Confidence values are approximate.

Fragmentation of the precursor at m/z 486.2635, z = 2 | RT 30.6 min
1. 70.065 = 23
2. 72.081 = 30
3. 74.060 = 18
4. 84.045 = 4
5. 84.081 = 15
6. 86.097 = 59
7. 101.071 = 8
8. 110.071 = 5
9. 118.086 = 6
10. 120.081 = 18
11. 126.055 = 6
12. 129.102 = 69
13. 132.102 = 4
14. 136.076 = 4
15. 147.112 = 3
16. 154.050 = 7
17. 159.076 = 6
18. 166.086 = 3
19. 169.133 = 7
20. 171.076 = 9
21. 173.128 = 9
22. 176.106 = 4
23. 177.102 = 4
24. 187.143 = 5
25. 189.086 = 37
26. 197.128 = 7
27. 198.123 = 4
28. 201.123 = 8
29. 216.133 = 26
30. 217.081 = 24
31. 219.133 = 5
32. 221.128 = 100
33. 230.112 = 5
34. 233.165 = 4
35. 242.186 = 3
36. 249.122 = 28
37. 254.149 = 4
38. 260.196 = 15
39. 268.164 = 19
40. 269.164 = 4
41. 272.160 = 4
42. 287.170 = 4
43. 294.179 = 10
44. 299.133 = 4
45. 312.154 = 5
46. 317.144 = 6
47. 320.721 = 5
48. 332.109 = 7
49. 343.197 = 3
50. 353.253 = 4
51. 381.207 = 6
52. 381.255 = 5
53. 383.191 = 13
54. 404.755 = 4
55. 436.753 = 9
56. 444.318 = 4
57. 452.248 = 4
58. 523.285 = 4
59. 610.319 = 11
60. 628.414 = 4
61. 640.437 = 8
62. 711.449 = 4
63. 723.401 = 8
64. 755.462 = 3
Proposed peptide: TFISAASKF
Certainty: 99%
Mods: none
Theoretical neutral mass: 970.5124 Da
Intensity explained: 41%
Cleavages seen: 7 of 8
Organism: Homo sapiens
Observed mass: 970.512 Da
Order taken from the database: T1-F2
Annotated peaks:
74.060,a1+
84.081,imm(K-NH3)
86.097,imm(L/I)
120.081,imm(F)
166.086,y1+
221.128,a2+
230.112,int(SAA)
249.122,b2+
254.149,int(ISA-H2O)
272.160,int(ISA)
287.170,int(ASK)
294.179,y2+
317.144,int(SAAS)
343.197,int(ISAA)
381.207,y3+
452.248,y4+
523.285,y5+
610.319,y6+
723.401,y7+

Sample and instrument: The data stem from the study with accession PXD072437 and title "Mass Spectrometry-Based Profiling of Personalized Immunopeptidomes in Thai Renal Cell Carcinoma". Species of origin: Homo sapiens. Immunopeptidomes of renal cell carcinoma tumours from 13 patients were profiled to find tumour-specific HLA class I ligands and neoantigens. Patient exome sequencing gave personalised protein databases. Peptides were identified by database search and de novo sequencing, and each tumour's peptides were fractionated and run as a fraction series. There was no protease digestion in this experiment. Spectrometer: Q Exactive HF.